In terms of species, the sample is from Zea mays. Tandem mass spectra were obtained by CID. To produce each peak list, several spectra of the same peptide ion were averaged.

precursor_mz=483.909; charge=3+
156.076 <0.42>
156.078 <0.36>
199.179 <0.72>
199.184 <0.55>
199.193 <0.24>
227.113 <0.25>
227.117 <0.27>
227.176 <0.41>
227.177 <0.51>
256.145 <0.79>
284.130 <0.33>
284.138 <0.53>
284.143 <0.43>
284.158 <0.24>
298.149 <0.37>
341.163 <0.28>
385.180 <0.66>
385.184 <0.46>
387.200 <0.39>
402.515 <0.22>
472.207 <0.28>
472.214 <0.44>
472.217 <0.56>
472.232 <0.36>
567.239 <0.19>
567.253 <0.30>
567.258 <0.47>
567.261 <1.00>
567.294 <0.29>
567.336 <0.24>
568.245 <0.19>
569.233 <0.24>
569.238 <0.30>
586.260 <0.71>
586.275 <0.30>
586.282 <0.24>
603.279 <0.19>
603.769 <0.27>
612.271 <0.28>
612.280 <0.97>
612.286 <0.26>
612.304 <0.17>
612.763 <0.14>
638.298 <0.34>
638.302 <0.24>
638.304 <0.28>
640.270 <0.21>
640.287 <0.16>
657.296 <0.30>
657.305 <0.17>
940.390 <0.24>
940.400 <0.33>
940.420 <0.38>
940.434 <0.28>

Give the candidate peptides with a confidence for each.
ILPWGPEANSSAAH
Match probability: 0.99
Next best: none in contention

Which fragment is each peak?
y1 = 156.08, a2 = 199.18, y2 = 227.11, b2 = 227.18, int. GPE = 284.13, y3 = 298.15, int. PWG = 341.16, y4 = 385.18, y5 = 472.21, int. PWGPE = 567.26, b5 = 567.34, y6-H2O = 568.25, y6-NH3 = 569.23, y6 = 586.26, y12-H2O 2+ = 603.28, y12-NH3 2+ = 603.77, y12 2+ = 612.27, int. PWGPEA = 638.30, y7-NH3 = 640.27, y7 = 657.30, y10 = 940.42

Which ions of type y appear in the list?
y1, y2, y3, y4, y5, y6, y7, y10 and y12.